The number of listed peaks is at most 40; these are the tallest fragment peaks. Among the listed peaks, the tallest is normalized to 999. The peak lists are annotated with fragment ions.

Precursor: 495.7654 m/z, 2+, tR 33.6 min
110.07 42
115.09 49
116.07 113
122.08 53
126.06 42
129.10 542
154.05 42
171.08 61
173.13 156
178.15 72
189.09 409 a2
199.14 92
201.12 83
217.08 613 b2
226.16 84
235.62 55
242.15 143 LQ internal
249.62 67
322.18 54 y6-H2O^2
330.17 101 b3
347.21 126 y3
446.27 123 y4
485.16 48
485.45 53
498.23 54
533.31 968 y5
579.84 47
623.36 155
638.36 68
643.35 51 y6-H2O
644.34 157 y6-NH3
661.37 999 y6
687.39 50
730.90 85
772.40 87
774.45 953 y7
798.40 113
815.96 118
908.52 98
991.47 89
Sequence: SELQSVRTA (prob. 99%)
Modified residues: none; Error: +2.1 ppm; Explained intensity: 64%; Backbone bonds with an ion: 5 of 8; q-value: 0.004; Protein match: Dystroglycan 1 (DAG1, Q14118); Position in protein: 162-170; Neutral mass: 989.516 Da; Order not fixed by the main ion series: S1-E2, R7-A9

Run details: The sample is from Homo sapiens. Sample conditions: strain: HCT116; material: colon cancer cells. These are peptides measured without any protease digest. Instrument: Orbitrap Fusion Lumos.